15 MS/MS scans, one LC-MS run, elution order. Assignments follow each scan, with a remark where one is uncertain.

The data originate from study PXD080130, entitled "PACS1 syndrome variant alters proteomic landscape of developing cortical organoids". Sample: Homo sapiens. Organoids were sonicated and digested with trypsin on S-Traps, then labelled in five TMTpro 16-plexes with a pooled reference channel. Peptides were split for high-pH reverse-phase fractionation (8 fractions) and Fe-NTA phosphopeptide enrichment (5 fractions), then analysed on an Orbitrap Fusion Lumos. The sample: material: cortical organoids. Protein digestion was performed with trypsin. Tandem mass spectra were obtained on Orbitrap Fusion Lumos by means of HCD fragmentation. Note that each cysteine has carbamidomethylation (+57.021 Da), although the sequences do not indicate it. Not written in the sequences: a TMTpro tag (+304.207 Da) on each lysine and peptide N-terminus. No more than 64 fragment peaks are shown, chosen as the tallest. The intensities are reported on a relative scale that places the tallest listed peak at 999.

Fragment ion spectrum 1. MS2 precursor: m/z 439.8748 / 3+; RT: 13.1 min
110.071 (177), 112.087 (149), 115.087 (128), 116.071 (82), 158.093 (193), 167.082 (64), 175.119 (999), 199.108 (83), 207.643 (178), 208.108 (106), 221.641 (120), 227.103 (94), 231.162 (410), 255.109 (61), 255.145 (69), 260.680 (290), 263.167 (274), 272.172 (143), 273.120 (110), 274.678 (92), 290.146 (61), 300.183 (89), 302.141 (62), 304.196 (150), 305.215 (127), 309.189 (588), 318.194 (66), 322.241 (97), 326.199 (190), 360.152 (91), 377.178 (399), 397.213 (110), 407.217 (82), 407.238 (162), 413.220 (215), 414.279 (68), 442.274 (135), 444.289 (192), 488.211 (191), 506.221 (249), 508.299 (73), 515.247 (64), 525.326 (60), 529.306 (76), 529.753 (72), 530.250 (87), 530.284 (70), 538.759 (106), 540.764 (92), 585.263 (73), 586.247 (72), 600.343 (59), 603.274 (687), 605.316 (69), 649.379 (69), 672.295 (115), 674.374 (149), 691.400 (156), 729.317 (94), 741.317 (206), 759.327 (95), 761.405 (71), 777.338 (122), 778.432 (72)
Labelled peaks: y1 +R at 175.119 | y2 +D at 290.146 | y3 +S at 377.178 | y4 +E at 506.221 | y5 +P at 603.274 | y5^2 at 302.141 | b1^2 +R at 231.162 | b2^2 +S at 274.678 | y1-NH3 at 158.093 | y2-NH3 at 273.120 | y3-NH3 at 360.152 | y4-H2O at 488.211 | y5-H2O at 585.263 | y5-NH3 at 586.247 | y6-H3PO4 at 672.295 | y7-H3PO4 at 759.327 | b3-H3PO4^2 at 309.189 | precursor-H3PO4^3 at 407.217 | int PE-CO at 199.108 | int PE at 227.103 | imm R-NH3 at 112.087 | tag ion at 305.215
Possible sequences: {"RSS(ph)PESDR": "confident, 98%"}
Formula: C43[13C]7H86N15[15N]2O22P; Precursor mass error: -1.6 ppm; Explained intensity: 50%; Neutral mass: 1316.603 Da

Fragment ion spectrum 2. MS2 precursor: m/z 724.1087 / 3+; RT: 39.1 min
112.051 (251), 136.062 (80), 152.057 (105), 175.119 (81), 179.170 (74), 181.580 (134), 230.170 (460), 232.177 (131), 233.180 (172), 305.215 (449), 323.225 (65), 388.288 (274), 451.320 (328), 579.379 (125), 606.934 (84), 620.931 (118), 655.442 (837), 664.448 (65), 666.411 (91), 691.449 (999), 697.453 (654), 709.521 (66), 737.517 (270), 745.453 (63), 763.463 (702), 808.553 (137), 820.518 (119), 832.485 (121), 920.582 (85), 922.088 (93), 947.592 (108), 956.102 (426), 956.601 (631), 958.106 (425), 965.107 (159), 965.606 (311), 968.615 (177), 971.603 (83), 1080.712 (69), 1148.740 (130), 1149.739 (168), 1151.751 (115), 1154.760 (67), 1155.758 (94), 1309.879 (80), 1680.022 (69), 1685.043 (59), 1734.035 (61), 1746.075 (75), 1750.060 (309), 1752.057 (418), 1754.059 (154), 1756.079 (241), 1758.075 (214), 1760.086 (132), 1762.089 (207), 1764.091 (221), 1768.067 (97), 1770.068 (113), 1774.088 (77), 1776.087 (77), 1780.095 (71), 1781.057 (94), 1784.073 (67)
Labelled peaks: y1 +K at 451.320 | y2 +Q at 579.379 | y3 +S at 666.411 | y4 +P at 763.463 | b1 +K at 737.517 | b2 +A at 808.553 | b3^2 +K at 620.931 | y4-H2O at 745.453 | y5-H3PO4 at 832.485 | b4-H3PO4 at 1309.879 | b4-H3PO4^2 at 655.442 | a1 at 709.521 | precursor-H3PO4^3 at 691.449 | tag ion at 305.215
Possible sequences: {"KAKS(ph)PSQK": "confident, 99%"}
Formula: C69[13C]28H169N16[15N]8O27P; Precursor mass error: +0.6 ppm; Explained intensity: 34%; Neutral mass: 2169.304 Da

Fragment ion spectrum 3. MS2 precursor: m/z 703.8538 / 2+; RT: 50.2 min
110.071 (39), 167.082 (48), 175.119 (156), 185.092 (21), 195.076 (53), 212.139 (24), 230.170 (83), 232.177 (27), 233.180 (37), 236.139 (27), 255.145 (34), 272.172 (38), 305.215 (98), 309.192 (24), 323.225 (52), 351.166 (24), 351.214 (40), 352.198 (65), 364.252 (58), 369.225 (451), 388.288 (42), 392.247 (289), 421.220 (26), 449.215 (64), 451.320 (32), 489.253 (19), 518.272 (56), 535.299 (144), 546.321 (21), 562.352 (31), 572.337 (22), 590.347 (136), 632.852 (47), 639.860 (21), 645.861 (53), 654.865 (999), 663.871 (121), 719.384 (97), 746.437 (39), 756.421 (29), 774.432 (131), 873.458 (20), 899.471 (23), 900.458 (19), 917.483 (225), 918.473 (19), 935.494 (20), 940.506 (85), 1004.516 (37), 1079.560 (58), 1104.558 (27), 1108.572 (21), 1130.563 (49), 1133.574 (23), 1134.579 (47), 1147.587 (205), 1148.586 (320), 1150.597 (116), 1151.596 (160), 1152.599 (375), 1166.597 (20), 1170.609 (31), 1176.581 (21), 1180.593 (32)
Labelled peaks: y1 +R at 175.119 | y2 +P at 272.172 | y3 +P at 369.225 | b1 +S at 392.247 | b3 +PT at 590.347 | b5 +PS at 774.432 | y2-NH3 at 255.145 | y3-H2O at 351.214 | y3-NH3 at 352.198 | y5-H3PO4 at 535.299 | y7-H3PO4 at 719.384 | y9-H3PO4 at 917.483 | b3-H2O at 572.337 | b5-H2O at 756.421 | b7-H3PO4 at 940.506 | a1 at 364.252 | a3 at 562.352 | a5 at 746.437 | precursor-H3PO4^2 at 654.865 | int PS-H2O at 167.082 | int PS at 185.092 | tag ion at 305.215
Possible sequences: {"SPTPSPS(ph)PPR": "confident, 99%"}
Formula: C52[13C]7H97N14[15N]2O21P; Precursor mass error: +0.2 ppm; Explained intensity: 56%; Neutral mass: 1405.693 Da

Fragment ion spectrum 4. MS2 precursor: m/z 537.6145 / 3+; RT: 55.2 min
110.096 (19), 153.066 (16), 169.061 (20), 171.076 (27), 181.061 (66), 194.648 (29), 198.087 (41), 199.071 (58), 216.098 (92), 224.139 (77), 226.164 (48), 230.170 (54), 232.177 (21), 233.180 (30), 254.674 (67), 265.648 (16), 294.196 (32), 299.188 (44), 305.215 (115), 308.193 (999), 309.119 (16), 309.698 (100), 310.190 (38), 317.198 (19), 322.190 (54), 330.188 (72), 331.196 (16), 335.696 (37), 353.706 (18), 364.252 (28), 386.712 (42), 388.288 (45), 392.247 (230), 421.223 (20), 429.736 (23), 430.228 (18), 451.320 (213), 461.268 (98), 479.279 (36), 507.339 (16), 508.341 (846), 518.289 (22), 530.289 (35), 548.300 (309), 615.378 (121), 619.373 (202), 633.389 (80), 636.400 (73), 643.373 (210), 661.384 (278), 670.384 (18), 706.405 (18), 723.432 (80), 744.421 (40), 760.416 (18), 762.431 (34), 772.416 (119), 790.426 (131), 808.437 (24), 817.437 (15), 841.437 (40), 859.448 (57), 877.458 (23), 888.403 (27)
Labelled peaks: y1 +K at 451.320 | y1^2 at 226.164 | y2 +G at 508.341 | y2^2 at 254.674 | y3 +Q at 636.400 | y4 +S at 723.432 | b1 +S at 392.247 | b2 +S at 479.279 | b5 +S(ph)LE at 888.403 | y3-NH3 at 619.373 | y3-NH3^2 at 310.190 | y4-NH3 at 706.405 | y4-NH3^2 at 353.706 | b2-H2O at 461.268 | b3-H3PO4 at 548.300 | b4-H3PO4 at 661.384 | b5-H3PO4 at 790.426 | b6-H3PO4 at 877.458 | a1 at 364.252 | int SQ-H2O at 198.087 | int SQ at 216.098 | tag ion at 305.215
Possible sequences: {"SSS(ph)LESQGK": "fairly confident, 95%"}
Formula: C52[13C]14H114N13[15N]4O26P; Precursor mass error: +0.4 ppm; Explained intensity: 52%; Neutral mass: 1609.822 Da

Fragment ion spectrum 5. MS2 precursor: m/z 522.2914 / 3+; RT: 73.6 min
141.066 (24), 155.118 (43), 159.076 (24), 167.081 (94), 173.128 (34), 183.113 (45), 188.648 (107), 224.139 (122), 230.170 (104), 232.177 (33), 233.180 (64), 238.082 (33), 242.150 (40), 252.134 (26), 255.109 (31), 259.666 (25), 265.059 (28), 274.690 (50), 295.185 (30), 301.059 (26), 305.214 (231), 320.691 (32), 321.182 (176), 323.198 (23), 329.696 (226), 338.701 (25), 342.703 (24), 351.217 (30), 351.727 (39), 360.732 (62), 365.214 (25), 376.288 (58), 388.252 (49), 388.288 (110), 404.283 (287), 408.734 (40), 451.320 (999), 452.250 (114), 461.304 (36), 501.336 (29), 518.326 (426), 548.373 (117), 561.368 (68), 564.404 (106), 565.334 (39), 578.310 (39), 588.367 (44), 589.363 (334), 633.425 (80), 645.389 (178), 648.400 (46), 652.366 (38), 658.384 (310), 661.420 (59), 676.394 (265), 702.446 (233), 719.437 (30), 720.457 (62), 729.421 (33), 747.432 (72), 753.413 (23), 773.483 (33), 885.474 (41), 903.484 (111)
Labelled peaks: y1 +K at 451.320 | y2 +L at 564.404 | b1 +V at 404.283 | b2 +N at 518.326 | b3 +A at 589.363 | b4 +S at 676.394 | b5 +A at 747.432 | y3-H3PO4 at 633.425 | y4-H3PO4 at 720.457 | y4-H3PO4^2 at 360.732 | b4-H2O at 658.384 | b5-H2O at 729.421 | b7-H3PO4 at 903.484 | a1 at 376.288 | a3 at 561.368 | a4 at 648.400 | a5 at 719.437 | int AS-H2O at 141.066 | int AS at 159.076 | tag ion at 305.214
Possible sequences: {"VNASASS(ph)LK": "leaning, 80%", "VNASAS(ph)SLK": "doubtful, 20%"}
The peaks do not settle the modification site.
Neutral mass: 1563.852 Da

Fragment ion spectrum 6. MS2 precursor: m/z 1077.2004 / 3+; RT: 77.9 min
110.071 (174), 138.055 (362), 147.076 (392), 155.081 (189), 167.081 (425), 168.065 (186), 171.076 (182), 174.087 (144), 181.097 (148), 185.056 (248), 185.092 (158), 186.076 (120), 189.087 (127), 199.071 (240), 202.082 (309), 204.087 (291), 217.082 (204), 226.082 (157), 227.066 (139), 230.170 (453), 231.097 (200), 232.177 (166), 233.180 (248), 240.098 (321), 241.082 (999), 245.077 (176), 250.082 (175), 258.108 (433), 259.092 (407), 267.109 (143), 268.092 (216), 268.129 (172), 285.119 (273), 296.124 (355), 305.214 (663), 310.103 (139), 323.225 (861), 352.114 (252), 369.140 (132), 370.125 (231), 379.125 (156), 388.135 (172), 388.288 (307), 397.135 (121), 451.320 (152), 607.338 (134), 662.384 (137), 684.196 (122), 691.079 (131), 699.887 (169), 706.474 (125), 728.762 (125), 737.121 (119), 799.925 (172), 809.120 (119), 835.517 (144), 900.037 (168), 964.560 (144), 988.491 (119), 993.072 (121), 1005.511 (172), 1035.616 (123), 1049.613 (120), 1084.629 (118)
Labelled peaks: y1 +Q at 147.076 | b4^2 at 706.474 | b6^2 +EE at 835.517 | b7^2 +E at 900.037 | b8^2 +E at 964.560 | b9^2 +G at 993.072 | b10^2 +I at 1049.613 | y2-H2O at 258.108 | y2-NH3 at 259.092 | y3-NH3 at 388.135 | tag ion at 305.214
Possible sequences: {"KLEKEEEEGISQES(ph)SEEEQ": "tentative, 40%", "KLEKEEEEGISQESS(ph)EEEQ": "doubtful, 25%", "KLEKEEEEGIS(ph)QESSEEEQ": "doubtful, 20%"}
The peaks do not settle the modification site.
Neutral mass: 3228.579 Da

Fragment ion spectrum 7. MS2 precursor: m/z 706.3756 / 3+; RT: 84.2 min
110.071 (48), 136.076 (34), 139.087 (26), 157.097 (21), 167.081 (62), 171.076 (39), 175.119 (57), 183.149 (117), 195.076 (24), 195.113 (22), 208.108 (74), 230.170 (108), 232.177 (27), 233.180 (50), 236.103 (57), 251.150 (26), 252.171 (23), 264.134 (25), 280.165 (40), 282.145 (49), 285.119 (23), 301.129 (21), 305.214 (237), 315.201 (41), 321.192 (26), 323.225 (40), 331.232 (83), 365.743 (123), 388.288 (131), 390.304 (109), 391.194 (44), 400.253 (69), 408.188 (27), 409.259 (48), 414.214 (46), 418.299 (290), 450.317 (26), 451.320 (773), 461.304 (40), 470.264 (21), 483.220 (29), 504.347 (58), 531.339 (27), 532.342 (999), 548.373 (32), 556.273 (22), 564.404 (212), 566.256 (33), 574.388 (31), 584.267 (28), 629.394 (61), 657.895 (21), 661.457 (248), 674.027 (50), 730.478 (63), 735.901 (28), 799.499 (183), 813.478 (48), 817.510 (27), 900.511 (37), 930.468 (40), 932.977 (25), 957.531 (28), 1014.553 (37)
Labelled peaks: y1 +K at 451.320 | y2 +I at 564.404 | y3 +P at 661.457 | y3^2 at 331.232 | b1 +I at 418.299 | b2 +N at 532.342 | b3 +P at 629.394 | b5 +PS at 813.478 | b6 +S at 900.511 | b7 +G at 957.531 | b8 +G at 1014.553 | y4-H3PO4 at 730.478 | y4-H3PO4^2 at 365.743 | y5-H3PO4 at 817.510 | y5-H3PO4^2 at 409.259 | a1 at 390.304 | a2 at 504.347 | int PP at 195.113 | int PPS-H2O at 264.134 | int PPS at 282.145 | int PPSSGG at 483.220 | tag ion at 305.214
Possible sequences: {"INPPSSGGTSSS(ph)PIK": "fairly confident, 95%"}
Formula: C76[13C]14H152N19[15N]4O32P; Precursor mass error: -0.6 ppm; Explained intensity: 65%; Neutral mass: 2116.105 Da

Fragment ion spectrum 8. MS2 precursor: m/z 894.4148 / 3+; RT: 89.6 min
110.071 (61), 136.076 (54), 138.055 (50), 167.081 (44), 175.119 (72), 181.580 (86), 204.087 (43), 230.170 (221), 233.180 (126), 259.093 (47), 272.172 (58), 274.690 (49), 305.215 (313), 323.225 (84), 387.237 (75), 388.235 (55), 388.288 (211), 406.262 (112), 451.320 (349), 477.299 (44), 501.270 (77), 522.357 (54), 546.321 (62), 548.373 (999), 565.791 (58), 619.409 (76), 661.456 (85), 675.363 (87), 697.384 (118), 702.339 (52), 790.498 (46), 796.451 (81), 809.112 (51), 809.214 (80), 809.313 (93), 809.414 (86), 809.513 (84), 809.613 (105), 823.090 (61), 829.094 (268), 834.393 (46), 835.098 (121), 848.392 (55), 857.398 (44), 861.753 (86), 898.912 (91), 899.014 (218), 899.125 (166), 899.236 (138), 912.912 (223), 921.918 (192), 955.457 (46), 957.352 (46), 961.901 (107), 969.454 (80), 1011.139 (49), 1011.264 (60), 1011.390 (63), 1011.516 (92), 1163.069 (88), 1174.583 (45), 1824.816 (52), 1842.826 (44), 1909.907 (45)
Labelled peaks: y1 +K at 451.320 | y2 +P at 548.373 | y2^2 at 274.690 | y3 +I at 661.456 | y4 +E at 790.498 | b1 +T at 406.262 | b2 +A at 477.299 | y4-NH3^2 at 387.237 | b3-H3PO4 at 546.321 | b4-H3PO4 at 675.363 | b14-H3PO4^2 at 961.901 | precursor-H3PO4^3 at 861.753 | imm Y at 136.076 | tag ion at 305.215
Possible sequences: {"TAS(ph)ETRSEGS(ph)EYEEIPK": "doubtful, 20%", "TAS(ph)ETRS(ph)EGSEYEEIPK": "doubtful, 20%", "TAS(ph)ETRSEGSEY(ph)EEIPK": "doubtful, 20%", "TAS(ph)ET(ph)RSEGSEYEEIPK": "doubtful, 15%", "another sequence or form": "doubtful, 25%"}
The peaks do not settle the modification site.
Neutral mass: 2680.223 Da

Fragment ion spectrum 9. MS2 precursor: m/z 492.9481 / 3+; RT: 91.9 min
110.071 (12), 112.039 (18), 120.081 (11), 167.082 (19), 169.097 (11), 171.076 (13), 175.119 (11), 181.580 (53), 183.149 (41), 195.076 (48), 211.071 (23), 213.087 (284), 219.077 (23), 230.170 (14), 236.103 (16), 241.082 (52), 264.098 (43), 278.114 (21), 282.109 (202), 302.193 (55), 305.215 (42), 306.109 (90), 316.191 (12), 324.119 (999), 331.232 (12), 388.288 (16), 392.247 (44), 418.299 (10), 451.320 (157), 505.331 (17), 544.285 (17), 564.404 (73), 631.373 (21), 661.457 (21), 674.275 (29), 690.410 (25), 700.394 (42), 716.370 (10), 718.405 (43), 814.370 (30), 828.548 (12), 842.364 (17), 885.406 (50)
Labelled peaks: y1 +K at 451.320 | y2 +L at 564.404 | y3 +P at 661.457 | y3^2 at 331.232 | b1 +S at 392.247 | b2 +L at 505.331 | b4-H3PO4 at 631.373 | b5-H3PO4 at 718.405 | tag ion at 305.215
Possible sequences: {"SLS(ph)GSPLK": "tentative, 60%", "SLSGS(ph)PLK": "doubtful, 30%"}
The peaks do not settle the modification site.
Neutral mass: 1475.822 Da

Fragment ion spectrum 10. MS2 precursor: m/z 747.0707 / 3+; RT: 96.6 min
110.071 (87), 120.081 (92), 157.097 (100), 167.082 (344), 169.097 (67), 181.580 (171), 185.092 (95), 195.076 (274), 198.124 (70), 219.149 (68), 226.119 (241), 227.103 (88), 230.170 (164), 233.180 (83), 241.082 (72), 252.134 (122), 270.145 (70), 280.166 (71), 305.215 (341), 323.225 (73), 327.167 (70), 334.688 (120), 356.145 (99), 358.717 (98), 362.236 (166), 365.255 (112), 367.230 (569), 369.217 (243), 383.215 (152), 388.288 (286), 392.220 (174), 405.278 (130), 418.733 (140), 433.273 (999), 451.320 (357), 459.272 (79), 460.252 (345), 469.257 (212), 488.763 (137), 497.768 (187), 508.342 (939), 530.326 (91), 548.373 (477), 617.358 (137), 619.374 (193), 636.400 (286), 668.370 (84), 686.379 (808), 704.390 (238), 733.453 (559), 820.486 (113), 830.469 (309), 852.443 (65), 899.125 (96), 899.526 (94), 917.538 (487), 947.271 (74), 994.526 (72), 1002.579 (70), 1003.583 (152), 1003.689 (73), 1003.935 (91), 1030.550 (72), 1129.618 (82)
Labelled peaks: y1 +K at 451.320 | y2 +G at 508.342 | y3 +Q at 636.400 | y4 +P at 733.453 | y4^2 at 367.230 | y5 +S at 820.486 | y6 +P at 917.538 | y6^2 at 459.272 | b1 +G at 362.236 | b2 +A at 433.273 | b3 +P at 530.326 | b4 +S at 617.358 | y3-NH3 at 619.374 | y4-NH3^2 at 358.717 | y6-H2O at 899.526 | b5-H3PO4 at 686.379 | a2 at 405.278 | int GV at 157.097 | int PS-H2O at 167.082 | int AP at 169.097 | int PS at 185.092 | int PQ-CO at 198.124 | int PQ at 226.119 | int PAT-H2O at 252.134 | int PAT at 270.145 | int PATG at 327.167 | tag ion at 305.215
Possible sequences: {"GAPSS(ph)PATGVLPSPQGK": "tentative, 60%", "GAPSSPAT(ph)GVLPSPQGK": "doubtful, 35%"}
The peaks do not settle the modification site.
Neutral mass: 2238.190 Da

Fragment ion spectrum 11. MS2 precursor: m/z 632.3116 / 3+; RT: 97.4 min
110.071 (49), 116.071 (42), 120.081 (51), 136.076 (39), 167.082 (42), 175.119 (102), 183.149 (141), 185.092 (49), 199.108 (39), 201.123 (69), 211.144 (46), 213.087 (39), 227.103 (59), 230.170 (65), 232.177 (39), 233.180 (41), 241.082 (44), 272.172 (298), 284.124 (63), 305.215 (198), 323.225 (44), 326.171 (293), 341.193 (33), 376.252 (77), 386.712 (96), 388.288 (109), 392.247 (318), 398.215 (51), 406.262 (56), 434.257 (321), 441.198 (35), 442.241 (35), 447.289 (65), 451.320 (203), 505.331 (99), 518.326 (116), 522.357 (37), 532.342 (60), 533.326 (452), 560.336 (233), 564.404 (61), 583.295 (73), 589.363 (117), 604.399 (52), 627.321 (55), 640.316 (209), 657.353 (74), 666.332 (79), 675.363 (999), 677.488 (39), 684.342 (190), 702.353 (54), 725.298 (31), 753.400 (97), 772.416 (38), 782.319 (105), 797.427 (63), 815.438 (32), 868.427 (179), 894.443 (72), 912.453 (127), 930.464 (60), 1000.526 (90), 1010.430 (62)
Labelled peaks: y1 +R at 175.119 | y2 +P at 272.172 | y6 at 725.298 | y7 +G at 782.319 | y9 +DL at 1010.430 | b1 +S at 392.247 | b3 +PA at 560.336 | b4 +D at 675.363 | b5 +P at 772.416 | b7 +ID at 1000.526 | y3-H3PO4 at 341.193 | y4-H3PO4 at 442.241 | y6-H3PO4 at 627.321 | y7-H3PO4 at 684.342 | y8-H3PO4 at 797.427 | y9-H3PO4 at 912.453 | b4-H2O at 657.353 | a3 at 532.342 | int PI-CO at 183.149 | int DP-CO at 185.092 | int PI at 211.144 | int DP at 213.087 | int PAD at 284.124 | int DPI at 326.171 | int DPID at 441.198 | tag ion at 305.215
Possible sequences: {"SPADPIDLGGQTS(ph)PR": "fairly confident, 95%", "SPADPIDLGGQT(ph)SPR": "doubtful, 5%"}
The peaks do not settle the modification site.
Formula: C71[13C]7H129N20[15N]2O30P; Precursor mass error: -1.5 ppm; Explained intensity: 52%; Neutral mass: 1893.913 Da

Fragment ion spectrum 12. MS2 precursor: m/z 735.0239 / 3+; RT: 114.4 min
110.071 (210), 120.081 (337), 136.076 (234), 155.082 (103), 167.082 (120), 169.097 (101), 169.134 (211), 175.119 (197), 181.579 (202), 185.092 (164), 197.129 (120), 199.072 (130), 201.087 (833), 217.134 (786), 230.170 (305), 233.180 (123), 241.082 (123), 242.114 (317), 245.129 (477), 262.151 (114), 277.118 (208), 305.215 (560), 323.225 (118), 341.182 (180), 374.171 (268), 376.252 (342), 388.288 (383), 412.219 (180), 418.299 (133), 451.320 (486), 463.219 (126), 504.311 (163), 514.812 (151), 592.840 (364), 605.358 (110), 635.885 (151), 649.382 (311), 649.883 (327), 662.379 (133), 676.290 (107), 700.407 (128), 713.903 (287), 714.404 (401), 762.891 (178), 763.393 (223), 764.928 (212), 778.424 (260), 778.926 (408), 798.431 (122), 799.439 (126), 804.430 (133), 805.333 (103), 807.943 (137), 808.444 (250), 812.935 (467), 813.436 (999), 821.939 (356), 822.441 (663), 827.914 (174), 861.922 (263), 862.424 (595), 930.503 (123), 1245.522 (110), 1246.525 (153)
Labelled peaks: y4 at 463.219 | b1 +A at 376.252 | b2 +Q at 504.311 | b3 +T at 605.358 | b4 +G at 662.379 | b7^2 +PLR at 514.812 | b11^2 at 762.891 | y2-H2O at 201.087 | b9-H3PO4^2 at 592.840 | b10-H3PO4^2 at 649.382 | b11-H3PO4^2 at 713.903 | b12-H3PO4^2 at 778.424 | b13-H3PO4^2 at 821.939 | b13-H2O^2 at 861.922 | int PFE at 374.171 | imm F at 120.081 | tag ion at 305.215 | b10-H3PO4^2+i at 649.883 | b11-H3PO4^2+i at 714.404 | b11^2+i at 763.393 | b12-H3PO4^2+i at 778.926 | b13-H3PO4^2+i at 822.441
Possible sequences: {"AQTGPLRSS(ph)LEESPFEA": "tentative, 60%", "AQTGPLRS(ph)SLEESPFEA": "doubtful, 35%"}
The peaks do not settle the modification site.
Neutral mass: 2202.050 Da

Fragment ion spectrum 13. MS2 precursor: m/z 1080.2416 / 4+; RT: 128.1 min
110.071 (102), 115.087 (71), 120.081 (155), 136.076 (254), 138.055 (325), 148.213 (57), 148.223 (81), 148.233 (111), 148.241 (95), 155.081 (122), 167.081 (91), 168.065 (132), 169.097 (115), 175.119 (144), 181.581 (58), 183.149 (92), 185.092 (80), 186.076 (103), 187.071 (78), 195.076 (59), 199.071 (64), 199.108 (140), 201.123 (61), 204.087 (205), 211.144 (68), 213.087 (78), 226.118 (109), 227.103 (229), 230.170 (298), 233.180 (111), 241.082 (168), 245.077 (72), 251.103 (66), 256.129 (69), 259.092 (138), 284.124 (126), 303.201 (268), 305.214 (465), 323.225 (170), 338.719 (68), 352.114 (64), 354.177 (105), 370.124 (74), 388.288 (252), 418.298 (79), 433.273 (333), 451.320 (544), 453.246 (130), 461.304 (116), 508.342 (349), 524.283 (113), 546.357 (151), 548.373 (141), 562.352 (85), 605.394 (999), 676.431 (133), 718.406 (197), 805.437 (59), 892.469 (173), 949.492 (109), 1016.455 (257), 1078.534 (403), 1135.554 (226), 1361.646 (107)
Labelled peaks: y1 +K at 451.320 | y2 +G at 508.342 | y3 +P at 605.394 | y3^2 at 303.201 | b1 +Q at 433.273 | b2 +L at 546.357 | b4 +GD at 718.406 | b5 +S at 805.437 | b6 +S at 892.469 | b7 +G at 949.492 | b8 +E at 1078.534 | b9 +G at 1135.554 | b11 +PE at 1361.646 | int GP at 155.081 | int GE at 187.071 | int PE-CO at 199.108 | int PE at 227.103 | int EE-H2O at 241.082 | int EE at 259.092 | int EGP at 284.124 | imm F at 120.081 | imm Y at 136.076 | tag ion at 305.214
Possible sequences: {"QLGDSSGEGPEFVEEEEEVALRSDSEGSDYT(ph)PGK": "tentative, 45%", "QLGDSSGEGPEFVEEEEEVALRSDS(ph)EGSDYTPGK": "doubtful, 10%", "QLGDSSGEGPEFVEEEEEVALRSDSEGS(ph)DYTPGK": "doubtful, 10%", "QLGDSSGEGPEFVEEEEEVALRS(ph)DSEGSDYTPGK": "doubtful, 10%", "another sequence or form": "doubtful, 25%"}
The peaks do not settle the modification site.
Neutral mass: 4316.937 Da

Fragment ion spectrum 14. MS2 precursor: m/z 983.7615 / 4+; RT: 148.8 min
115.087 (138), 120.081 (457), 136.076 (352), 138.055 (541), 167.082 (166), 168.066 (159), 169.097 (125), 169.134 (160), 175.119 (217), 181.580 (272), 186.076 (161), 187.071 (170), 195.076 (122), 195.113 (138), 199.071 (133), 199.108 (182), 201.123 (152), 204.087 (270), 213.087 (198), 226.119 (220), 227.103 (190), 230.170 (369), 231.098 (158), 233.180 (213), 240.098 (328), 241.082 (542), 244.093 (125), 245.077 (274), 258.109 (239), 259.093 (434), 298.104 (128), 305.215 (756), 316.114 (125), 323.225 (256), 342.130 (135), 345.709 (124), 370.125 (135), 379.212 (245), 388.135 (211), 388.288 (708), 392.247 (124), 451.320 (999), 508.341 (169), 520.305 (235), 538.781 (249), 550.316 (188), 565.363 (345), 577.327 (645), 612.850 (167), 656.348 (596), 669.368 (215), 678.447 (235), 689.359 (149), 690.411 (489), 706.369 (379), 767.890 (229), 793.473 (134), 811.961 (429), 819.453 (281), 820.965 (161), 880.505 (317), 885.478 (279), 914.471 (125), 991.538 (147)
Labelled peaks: y1 +K at 451.320 | y2 +N at 565.363 | y3 +L at 678.447 | y4 +D at 793.473 | y5 +S at 880.505 | b3 +TGS at 550.316 | y6-NH3 at 991.538 | b5-H3PO4 at 706.369 | b12-H3PO4^2 at 820.965 | tag ion at 305.215
Possible sequences: {"TGSSS(ph)PPGGPPKPGSQLDSMLGSLQSDLNK": "leaning, 65%", "TGSS(ph)SPPGGPPKPGSQLDSMLGSLQSDLNK": "doubtful, 25%"}
The peaks do not settle the modification site.
Neutral mass: 3931.017 Da

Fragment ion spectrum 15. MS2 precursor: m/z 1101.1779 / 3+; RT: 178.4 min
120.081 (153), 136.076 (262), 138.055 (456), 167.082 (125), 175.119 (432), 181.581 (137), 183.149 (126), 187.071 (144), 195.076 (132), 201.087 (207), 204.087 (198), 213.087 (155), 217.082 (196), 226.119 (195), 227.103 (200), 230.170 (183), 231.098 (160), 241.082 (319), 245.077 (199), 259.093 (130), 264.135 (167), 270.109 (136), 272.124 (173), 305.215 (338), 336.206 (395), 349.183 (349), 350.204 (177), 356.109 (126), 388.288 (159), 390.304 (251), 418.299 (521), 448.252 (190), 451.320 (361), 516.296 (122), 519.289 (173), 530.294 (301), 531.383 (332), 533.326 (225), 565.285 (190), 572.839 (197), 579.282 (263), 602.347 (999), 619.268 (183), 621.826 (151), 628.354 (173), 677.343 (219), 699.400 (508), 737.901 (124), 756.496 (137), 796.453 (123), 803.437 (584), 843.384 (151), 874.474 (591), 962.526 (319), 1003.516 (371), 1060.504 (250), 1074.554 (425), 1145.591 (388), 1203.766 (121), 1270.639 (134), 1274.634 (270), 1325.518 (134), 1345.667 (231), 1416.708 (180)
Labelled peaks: y1 +R at 175.119 | y3 +SS at 349.183 | y4 +V at 448.252 | y5 +A at 519.289 | y8 +GNL at 803.437 | y9 +A at 874.474 | y10 +E at 1003.516 | y11 +A at 1074.554 | y12 +A at 1145.591 | y13 +E at 1274.634 | y14 +A at 1345.667 | y15 +A at 1416.708 | b1 +L at 418.299 | b2 +D at 533.326 | b3-H3PO4 at 602.347 | b4-H3PO4 at 699.400 | b5-H3PO4 at 796.453 | b7-H3PO4 at 1060.504 | b9-H3PO4 at 1270.639 | a1 at 390.304 | int EA at 201.087 | int TE-H2O at 213.087 | int SE at 217.082 | int TE at 231.098 | int EAA at 272.124 | tag ion at 305.215
Possible sequences: {"LDS(ph)PPPS(ph)PITEASEAAEAAEAGNLAVSSR": "confident, 99%"}
Formula: C127[13C]7H220N34[15N]2O56P2; Precursor mass error: -0.2 ppm; Explained intensity: 53%; Neutral mass: 3300.512 Da